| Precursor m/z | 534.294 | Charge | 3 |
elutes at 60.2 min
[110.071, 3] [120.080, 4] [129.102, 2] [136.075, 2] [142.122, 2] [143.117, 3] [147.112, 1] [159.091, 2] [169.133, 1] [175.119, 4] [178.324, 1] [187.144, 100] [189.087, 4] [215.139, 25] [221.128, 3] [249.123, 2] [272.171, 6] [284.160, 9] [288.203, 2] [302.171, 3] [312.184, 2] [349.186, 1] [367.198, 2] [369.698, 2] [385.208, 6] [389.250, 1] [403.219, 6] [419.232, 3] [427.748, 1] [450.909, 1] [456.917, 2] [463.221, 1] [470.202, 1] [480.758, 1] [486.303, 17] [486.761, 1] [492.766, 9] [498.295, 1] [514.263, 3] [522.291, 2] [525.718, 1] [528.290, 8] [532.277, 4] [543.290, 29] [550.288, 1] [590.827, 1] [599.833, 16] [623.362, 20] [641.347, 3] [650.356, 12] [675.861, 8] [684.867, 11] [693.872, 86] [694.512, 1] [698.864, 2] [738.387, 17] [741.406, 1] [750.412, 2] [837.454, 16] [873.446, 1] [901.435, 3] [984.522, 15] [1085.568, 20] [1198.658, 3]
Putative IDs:
#1 TLSTITFVDHPTIR 0.99
PTMs: none | Monoisotopic mass: 1599.8621 Da | Cleavages seen: 13 of 13 | Measured neutral mass: 1599.860 Da | Order not fixed by the main ion series: none
Annotated peaks: 175.12 y_1; 288.20 y_2; 389.25 y_3; 486.30 y_4; 623.36 y_5; 312.18 y_5 2+; 738.39 y_6; 369.70 y_6 2+; 837.45 y_7; 419.23 y_7 2+; 984.52 y_8; 492.77 y_8 2+; 1085.57 y_9; 543.29 y_9 2+; 1198.66 y_10; 599.83 y_10 2+; 650.36 y_11 2+; 693.87 y_12 2+; 750.41 y_13 2+; 215.14 b_2; 302.17 b_3; 403.22 b_4; 590.83 y_10-H2O 2+; 641.35 y_11-H2O 2+; 684.87 y_12-H2O 2+; 741.41 y_13-H2O 2+; 284.16 b_3-H2O; 385.21 b_4-H2O; 498.30 b_5-H2O; 187.14 a_2; 528.29 precursor-H2O 3+; 189.09 int(ST); 221.13 int(TF-CO); 249.12 int(TF); 463.22 int(TFVD); 110.07 imm. H; 120.08 imm. F

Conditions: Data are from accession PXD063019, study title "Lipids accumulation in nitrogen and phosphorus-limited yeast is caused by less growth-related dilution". Organisms in this study: Yarrowia lipolytica and Rhodotorula toruloides. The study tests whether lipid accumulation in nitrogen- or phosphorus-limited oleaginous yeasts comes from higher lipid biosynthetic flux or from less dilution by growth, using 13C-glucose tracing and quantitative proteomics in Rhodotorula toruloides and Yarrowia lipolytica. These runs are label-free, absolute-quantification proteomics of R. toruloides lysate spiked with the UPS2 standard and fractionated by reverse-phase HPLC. Sample details: strain: IFO0880; material: cells; method: label-free data-dependent acquisition, Orbitrap Fusion Lumos. Cleaved with trypsin. The peptide ions were fragmented by HCD.